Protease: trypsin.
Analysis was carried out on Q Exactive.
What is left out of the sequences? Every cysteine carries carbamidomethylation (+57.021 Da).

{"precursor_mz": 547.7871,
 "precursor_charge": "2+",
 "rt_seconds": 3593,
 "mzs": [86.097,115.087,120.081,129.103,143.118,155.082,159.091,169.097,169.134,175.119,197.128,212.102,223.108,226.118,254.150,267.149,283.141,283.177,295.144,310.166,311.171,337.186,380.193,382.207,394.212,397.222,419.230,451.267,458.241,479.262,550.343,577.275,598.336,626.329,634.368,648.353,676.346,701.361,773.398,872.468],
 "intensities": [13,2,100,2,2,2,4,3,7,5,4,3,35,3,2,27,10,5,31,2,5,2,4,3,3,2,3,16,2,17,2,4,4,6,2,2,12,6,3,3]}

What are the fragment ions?
m/z 223.108: y2 +FG
m/z 419.230: y4 +PV
m/z 701.361: y8
m/z 295.144: b2 +FF
m/z 394.212: b3 +V
m/z 676.346: b7
m/z 773.398: b8 +P
m/z 872.468: b9 +V
m/z 267.149: a2
m/z 648.353: a7
m/z 155.082: internal GP
m/z 169.097: internal PA
m/z 169.134: internal VP-CO
m/z 197.128: internal VP
m/z 212.102: internal GGP
m/z 226.118: internal PAG
m/z 254.150: internal GPV
m/z 283.141: internal PAGG
m/z 311.171: internal GGPV
m/z 380.193: internal PAGGP
m/z 479.262: internal PAGGPV
m/z 120.081: F immonium

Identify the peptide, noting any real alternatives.
FFVPAGGPVFG
Estimated probability: 99%
Next best: none

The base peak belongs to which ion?
m/z 120.081 is assigned as F immonium, that is, the immonium ion of phenylalanine.

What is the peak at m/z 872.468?
The signal at m/z 872.468 corresponds to b9, namely the first 9 residues (FFVPAGGPV), charge 1+.

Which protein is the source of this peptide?
histidine kinase (FRAAL5212, Q0RFA2), residues 371 to 381.